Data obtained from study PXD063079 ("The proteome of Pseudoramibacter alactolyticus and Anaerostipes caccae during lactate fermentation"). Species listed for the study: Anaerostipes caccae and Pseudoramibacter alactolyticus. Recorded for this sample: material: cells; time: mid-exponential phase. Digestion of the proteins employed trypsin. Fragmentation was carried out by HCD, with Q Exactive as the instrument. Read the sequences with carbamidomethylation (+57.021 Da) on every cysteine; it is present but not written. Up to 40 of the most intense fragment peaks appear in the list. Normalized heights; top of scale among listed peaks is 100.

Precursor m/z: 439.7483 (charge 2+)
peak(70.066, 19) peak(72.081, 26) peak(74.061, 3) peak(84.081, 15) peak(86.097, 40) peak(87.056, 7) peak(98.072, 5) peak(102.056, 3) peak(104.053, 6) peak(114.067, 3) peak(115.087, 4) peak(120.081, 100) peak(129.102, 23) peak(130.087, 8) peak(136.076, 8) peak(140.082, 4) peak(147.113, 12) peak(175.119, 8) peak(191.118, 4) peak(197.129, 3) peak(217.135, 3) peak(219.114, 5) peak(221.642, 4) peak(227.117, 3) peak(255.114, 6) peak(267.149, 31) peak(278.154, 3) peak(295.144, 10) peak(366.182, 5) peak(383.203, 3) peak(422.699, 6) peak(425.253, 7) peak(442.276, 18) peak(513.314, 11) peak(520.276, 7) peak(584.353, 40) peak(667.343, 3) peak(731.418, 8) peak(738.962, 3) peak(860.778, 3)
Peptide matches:
1) FFAAPGIR | secure, 99%
Formula: C43H63N11O9; Monoisotopic mass: 877.4810 Da; Explained intensity: 64%; Bond coverage: 5 of 7; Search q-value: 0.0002; Protein's organism: Anaerostipes caccae; Residues the ladder does not order: P5-I7
Ions assigned: 70.066 is imm P; 86.097 is imm L/I; 120.081 is imm F; 175.119 is y1; 191.118 is int. FA-CO; 219.114 is int. FA; 221.642 is y4(2+); 267.149 is a2; 295.144 is b2; 366.182 is b3; 425.253 is y4-NH3; 442.276 is y4; 513.314 is y5; 584.353 is y6; 731.418 is y7